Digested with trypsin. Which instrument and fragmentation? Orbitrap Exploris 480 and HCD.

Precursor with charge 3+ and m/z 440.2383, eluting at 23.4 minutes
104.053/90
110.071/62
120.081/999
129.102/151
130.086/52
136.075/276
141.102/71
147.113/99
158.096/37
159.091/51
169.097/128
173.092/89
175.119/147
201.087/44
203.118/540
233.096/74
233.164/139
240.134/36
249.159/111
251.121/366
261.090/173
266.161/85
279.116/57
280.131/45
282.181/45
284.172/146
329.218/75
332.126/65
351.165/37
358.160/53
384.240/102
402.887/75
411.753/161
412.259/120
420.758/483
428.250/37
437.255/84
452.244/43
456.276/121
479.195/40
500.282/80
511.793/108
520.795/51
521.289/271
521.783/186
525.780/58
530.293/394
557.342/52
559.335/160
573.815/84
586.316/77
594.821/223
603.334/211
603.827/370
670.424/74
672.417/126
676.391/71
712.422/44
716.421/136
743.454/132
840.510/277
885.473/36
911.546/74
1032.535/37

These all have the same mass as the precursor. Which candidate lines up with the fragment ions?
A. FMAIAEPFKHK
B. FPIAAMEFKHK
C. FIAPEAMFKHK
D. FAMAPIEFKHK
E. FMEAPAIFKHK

Option E. Matching b and y ions: 7 for A, 6 for B, 5 for C, 5 for D and 13 for E.

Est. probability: 99%
Peak labels: 104.053 (immonium M), 110.071 (immonium H), 120.081 (immonium F), 129.102 (y1-H2O), 130.086 (y1-NH3), 141.102 (AP-CO internal), 147.113 (y1), 169.097 (AP internal), 173.092 (EA-CO internal), 201.087 (EA internal), 233.096 (ME-CO internal), 240.134 (APA internal), 251.121 (a2), 261.090 (ME internal), 266.161 (y2-H2O), 279.116 (b2), 282.181 (PAI internal), 284.172 (y2), 332.126 (MEA internal), 420.758 (y7 2+), 456.276 (y8 2+), 479.195 (b4), 511.793 (y9-H2O 2+), 520.795 (y9 2+), 557.342 (PAIFK internal), 559.335 (y4), 586.316 (y10 2+), 672.417 (y5), 743.454 (y6), 840.510 (y7), 911.546 (y8)